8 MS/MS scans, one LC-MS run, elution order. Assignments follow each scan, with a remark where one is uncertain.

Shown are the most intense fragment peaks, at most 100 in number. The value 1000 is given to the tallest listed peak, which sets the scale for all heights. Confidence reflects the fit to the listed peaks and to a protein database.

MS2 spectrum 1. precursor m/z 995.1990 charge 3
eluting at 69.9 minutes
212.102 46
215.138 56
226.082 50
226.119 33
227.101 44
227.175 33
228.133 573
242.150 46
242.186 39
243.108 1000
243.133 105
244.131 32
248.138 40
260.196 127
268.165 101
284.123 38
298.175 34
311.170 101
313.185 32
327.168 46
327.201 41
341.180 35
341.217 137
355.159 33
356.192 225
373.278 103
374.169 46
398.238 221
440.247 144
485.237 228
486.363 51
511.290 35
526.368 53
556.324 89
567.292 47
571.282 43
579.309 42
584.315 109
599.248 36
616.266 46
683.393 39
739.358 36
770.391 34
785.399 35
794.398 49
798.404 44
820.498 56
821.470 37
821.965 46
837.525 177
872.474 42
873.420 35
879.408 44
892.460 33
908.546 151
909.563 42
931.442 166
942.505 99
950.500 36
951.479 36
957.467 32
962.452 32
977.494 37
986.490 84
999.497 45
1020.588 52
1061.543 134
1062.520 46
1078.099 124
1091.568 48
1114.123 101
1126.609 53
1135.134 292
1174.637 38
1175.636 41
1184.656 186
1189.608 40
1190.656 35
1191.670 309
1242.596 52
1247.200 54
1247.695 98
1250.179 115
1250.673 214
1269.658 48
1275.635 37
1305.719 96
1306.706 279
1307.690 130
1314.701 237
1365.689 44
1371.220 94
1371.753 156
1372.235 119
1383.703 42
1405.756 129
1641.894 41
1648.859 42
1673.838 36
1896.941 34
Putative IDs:
1) (cam)-GQIEMVNDTALIQAGDRVTASQAALLLK (very low, 35%)
Ions assigned: 226.082 [b2-NH3], 242.186 [y2-H2O], 243.108 [b2], 260.196 [y2], 313.185 [internal IQA], 356.192 [b3], 373.278 [y3], 485.237 [b4], 486.363 [y4], 599.248 [b5-NH3], 616.266 [b5], 821.470 [y16^2], 821.965 [y16^2 isotope], 1020.588 [y20^2], 1062.520 [b20-NH3^2], 1078.099 [y21^2], 1126.609 [y22-NH3^2], 1135.134 [y22^2], 1175.636 [y23-H2O^2], 1184.656 [y23^2], 1250.179 [y24^2], 1250.673 [y24^2 isotope], 1305.719 [y25-H2O^2], 1314.701 [y25^2], 1371.220 [y26^2]

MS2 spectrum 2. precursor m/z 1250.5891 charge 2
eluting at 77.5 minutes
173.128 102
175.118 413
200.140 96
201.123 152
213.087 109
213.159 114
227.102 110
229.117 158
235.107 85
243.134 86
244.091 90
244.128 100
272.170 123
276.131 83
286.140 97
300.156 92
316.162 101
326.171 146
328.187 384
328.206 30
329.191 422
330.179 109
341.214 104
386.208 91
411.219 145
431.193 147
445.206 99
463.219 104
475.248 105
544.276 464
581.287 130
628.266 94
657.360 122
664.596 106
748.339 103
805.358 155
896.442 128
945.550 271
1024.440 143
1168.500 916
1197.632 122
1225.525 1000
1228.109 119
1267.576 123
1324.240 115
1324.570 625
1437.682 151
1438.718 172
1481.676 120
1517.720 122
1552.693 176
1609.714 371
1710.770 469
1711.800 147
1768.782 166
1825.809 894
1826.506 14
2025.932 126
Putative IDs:
1) IDVFSIDTGDIVGSFE(cam)TC(cam)NTPR (low, 45%)
Ions assigned: 175.118 [y1], 201.123 [a2], 213.159 [internal IV], 229.117 [b2], 235.107 [internal FS], 244.128 [internal VGS], 272.170 [y2], 286.140 [internal GDI], 328.187 [b3], 463.219 [internal FSID], 475.248 [b4], 544.276 [b5-H2O], 657.360 [b6-H2O], 748.339 [y6], 805.358 [y14^2], 1168.500 [y9], 1225.525 [y10], 1324.570 [y11], 1437.682 [y12], 1552.693 [y13], 1609.714 [y14], 1710.770 [y15], 1825.809 [y16], 2025.932 [y18]

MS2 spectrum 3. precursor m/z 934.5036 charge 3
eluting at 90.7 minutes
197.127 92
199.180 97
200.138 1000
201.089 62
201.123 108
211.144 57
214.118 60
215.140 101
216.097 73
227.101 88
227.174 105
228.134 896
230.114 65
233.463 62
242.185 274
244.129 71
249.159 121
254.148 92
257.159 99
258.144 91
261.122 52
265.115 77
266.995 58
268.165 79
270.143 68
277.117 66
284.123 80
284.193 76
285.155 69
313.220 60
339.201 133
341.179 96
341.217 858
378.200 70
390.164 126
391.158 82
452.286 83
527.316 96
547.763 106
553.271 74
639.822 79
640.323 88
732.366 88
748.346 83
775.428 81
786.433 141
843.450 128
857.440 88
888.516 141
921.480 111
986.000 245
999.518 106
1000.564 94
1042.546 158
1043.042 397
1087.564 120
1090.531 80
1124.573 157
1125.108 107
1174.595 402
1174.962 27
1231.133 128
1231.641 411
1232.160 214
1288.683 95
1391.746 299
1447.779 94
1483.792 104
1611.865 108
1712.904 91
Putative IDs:
1) NLILTYIEETQE(cam)EILRPLTQAEK (very low, 20%)
2) NLILTYIEETQEE(cam)ILRPLTQAEK (very low, 15%)
The doubt is over which residue is modified.
Ions assigned under the best match: 197.127 [internal LT-H2O], 199.180 [internal LI-CO], 200.138 [a2], 211.144 [internal PL], 215.140 [internal LT], 227.174 [internal LI], 228.134 [b2], 230.114 [internal TQ], 258.144 [y2-H2O], 265.115 [internal TY], 313.220 [a3], 341.217 [b3], 378.200 [internal LTY], 640.323 [internal PLTQAE], 786.433 [y7], 921.480 [y15^2], 986.000 [y16^2], 999.518 [b16-H2O^2], 1042.546 [y17^2], 1174.595 [y19^2], 1231.133 [y20^2], 1483.792 [y12], 1611.865 [y13], 1712.904 [y14]

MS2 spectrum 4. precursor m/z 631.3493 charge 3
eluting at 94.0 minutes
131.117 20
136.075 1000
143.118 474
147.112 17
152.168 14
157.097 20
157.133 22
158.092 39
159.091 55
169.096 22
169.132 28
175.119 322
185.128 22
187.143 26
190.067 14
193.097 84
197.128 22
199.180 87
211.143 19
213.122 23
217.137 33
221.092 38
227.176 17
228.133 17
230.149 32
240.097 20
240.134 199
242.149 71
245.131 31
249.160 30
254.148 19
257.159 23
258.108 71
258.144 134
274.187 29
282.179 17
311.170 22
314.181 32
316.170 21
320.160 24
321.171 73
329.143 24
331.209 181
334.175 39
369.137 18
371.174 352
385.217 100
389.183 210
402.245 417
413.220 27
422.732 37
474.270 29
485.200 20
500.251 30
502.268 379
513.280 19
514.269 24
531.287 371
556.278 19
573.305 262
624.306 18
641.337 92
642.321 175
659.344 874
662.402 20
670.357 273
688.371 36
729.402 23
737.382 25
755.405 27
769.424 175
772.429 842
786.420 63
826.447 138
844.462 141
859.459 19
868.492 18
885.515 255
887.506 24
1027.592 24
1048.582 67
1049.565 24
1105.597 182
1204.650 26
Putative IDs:
1) (cam)-ISM(ox)LAVVGYLIQEAGVR (low, 45%)
Ions assigned: 136.075 [Imm-Y], 143.118 [a1], 157.097 [internal VG], 157.133 [internal LA-CO], 158.092 [y1-NH3], 175.119 [y1], 185.128 [internal LA], 193.097 [internal GY-CO], 199.180 [internal LI-CO], 221.092 [internal GY], 227.176 [internal LI], 228.133 [internal AGV], 230.149 [a2], 240.097 [internal QE-H2O], 240.134 [b2-H2O], 242.149 [internal IQ], 257.159 [y2-NH3], 258.108 [internal QE], 258.144 [b2], 274.187 [y2], 314.181 [y3-NH3], 320.160 [internal VGY], 321.171 [y6-H2O^2], 329.143 [internal QEA], 331.209 [y3], 334.175 [internal GYL], 385.217 [y4-NH3], 402.245 [y4], 500.251 [b4-H2O], 513.280 [y5-H2O], 531.287 [y5], 641.337 [y6-H2O], 642.321 [y6-NH3], 659.344 [y6], 670.357 [b6-H2O], 688.371 [b6], 755.405 [y7-NH3], 769.424 [b7-H2O], 772.429 [y7], 826.447 [b8-H2O], 844.462 [b8], 868.492 [y8-NH3], 885.515 [y8], 1048.582 [y9], 1105.597 [y10]

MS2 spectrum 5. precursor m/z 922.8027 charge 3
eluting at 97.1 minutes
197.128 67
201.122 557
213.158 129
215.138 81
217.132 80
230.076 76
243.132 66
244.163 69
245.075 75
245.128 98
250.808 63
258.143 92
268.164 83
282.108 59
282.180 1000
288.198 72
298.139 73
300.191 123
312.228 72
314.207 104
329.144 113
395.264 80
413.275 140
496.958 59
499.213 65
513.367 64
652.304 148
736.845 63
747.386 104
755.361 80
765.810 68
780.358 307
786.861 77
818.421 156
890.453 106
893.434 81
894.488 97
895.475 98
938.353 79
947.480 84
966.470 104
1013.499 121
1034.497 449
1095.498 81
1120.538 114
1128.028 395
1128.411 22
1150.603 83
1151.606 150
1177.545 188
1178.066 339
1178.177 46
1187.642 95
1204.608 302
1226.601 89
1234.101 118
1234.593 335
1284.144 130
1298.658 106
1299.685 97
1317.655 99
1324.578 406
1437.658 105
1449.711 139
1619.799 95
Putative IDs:
1) VTVLVNDVEELTDIGLSEATQELEK with a sodium ion in place of a proton (+21.982 Da) (unlocalised) (high, 90%)
Species: Phaeodactylum tricornutum
Ions assigned: 197.128 [internal LT-H2O], 201.122 [b2], 213.158 [internal VL], 215.138 [internal LT], 230.076 [internal ND], 243.132 [internal EL], 258.143 [y2-H2O], 282.180 [b3-H2O], 300.191 [b3], 312.228 [internal VLV], 314.207 [internal TVL], 329.144 [internal VND], 395.264 [b4-H2O], 413.275 [b4], 747.386 [y6], 818.421 [y7], 947.480 [y8], 1013.499 [y18^2], 1034.497 [y9], 1120.538 [b10], 1128.028 [y20^2], 1177.545 [y21^2], 1204.608 [y11], 1234.101 [y22^2], 1234.593 [y22^2 isotope], 1299.685 [y12-H2O], 1317.655 [b12-NH3], 1449.711 [b13], 1619.799 [b15]

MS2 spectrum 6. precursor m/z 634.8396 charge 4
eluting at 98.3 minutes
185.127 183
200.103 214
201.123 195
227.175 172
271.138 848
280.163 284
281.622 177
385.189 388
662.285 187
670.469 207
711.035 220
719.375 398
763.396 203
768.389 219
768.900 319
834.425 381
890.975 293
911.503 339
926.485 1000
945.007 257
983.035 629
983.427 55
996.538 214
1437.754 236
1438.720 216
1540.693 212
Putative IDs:
1) AAQMGILALMVHEQLGVPIIPSLP plus a calcium ion in place of two protons (+37.947 Da), site not determined (low, 40%)
Ions assigned: 185.127 [internal LA], 200.103 [internal AQ], 201.123 [internal SL], 227.175 [internal IL], 271.138 [b3], 719.375 [y13^2], 768.900 [y14^2], 834.425 [y15^2], 890.975 [y16^2], 926.485 [y17^2], 983.035 [y18^2], 1437.754 [y13]

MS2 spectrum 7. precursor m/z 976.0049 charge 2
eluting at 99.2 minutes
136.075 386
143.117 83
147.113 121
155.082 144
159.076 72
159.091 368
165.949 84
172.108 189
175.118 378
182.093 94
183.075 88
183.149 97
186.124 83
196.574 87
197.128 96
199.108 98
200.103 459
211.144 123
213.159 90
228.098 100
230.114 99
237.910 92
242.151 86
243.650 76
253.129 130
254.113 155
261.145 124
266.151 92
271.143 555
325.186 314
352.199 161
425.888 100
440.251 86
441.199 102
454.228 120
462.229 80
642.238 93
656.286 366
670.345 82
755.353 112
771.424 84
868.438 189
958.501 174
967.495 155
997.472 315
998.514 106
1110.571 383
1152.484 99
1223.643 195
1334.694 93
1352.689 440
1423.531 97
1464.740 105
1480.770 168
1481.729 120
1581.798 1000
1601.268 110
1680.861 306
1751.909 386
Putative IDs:
1) QAAVTQELLEIVSGASALE and a sodium ion in place of a proton (+21.982 Da), position not fixed by the fragments (high, 90%)
Species: Phaeodactylum tricornutum
Ions assigned: 159.076 [internal AS], 172.108 [a2], 182.093 [b2-H2O], 183.075 [b2-NH3], 200.103 [b2], 213.159 [internal IV], 230.114 [internal TQ], 242.151 [internal AAV], 253.129 [b3-H2O], 254.113 [b3-NH3], 271.143 [b3], 352.199 [b4-H2O], 441.199 [y4], 454.228 [b5-NH3], 656.286 [y7], 755.353 [y8], 868.438 [y9], 967.495 [p-NH3^2], 997.472 [y10], 1110.571 [y11], 1223.643 [y12], 1334.694 [y13-H2O], 1352.689 [y13], 1480.770 [y14], 1581.798 [y15], 1680.861 [y16], 1751.909 [y17]

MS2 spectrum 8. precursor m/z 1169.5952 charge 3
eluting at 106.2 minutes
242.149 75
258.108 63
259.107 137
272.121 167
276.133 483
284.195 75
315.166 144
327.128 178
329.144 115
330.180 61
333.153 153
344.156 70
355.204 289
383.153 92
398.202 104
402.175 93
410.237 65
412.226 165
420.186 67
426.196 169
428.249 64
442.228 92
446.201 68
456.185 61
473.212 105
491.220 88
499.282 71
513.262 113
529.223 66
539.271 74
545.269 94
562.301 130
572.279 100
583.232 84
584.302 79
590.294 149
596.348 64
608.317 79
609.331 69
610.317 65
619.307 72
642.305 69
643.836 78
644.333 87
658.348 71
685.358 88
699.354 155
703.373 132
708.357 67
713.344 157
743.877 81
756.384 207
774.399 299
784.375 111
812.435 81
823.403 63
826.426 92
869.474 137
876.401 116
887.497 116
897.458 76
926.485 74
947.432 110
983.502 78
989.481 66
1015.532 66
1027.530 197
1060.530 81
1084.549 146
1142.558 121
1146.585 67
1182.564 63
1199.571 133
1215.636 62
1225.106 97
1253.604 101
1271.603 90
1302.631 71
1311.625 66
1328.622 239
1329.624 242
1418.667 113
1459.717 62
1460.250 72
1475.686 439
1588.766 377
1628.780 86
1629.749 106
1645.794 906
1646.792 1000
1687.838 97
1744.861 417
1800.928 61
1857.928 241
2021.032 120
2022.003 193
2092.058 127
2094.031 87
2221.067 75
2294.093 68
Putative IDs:
1) FQGSAVLALQEAAEAYLVGLFEDTNLC(cam)AIH(cam)AK (low, 60%)
2) FQGSAVLALQEAAEAYLVGLFE(cam)DTNLC(cam)AIHAK (very low, 5%)
The doubt is over which residue is modified.
Ions assigned under the best match: 242.149 [internal LQ], 258.108 [internal QE], 259.107 [b2-NH3], 272.121 [internal EAA], 276.133 [b2], 284.195 [internal AVL], 315.166 [internal GSAV], 329.144 [internal QEA], 333.153 [b3], 344.156 [internal QGSA], 402.175 [b4-H2O], 412.226 [y3], 420.186 [b4], 442.228 [internal ALQE], 473.212 [b5-H2O], 491.220 [b5], 572.279 [b6-H2O], 590.294 [b6], 596.348 [y5], 685.358 [b7-H2O], 703.373 [b7], 756.384 [y6], 774.399 [b8], 823.403 [y14^2], 869.474 [y7], 887.497 [b9], 983.502 [y8], 1084.549 [y9], 1146.585 [y20^2], 1182.564 [y10-NH3], 1199.571 [y10], 1215.636 [b12], 1311.625 [y11-NH3], 1328.622 [y11], 1329.624 [y11 isotope], 1475.686 [y12], 1588.766 [y13], 1628.780 [y14-NH3], 1645.794 [y14], 1646.792 [y14 isotope], 1744.861 [y15], 1857.928 [y16], 2021.032 [y17], 2092.058 [y18], 2221.067 [y19]

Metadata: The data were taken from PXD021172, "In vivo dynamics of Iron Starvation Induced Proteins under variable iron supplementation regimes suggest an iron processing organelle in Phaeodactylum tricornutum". Biological source: Phaeodactylum tricornutum. Peptides were produced with trypsin as the protease. Acquisition was done on Q Exactive Plus.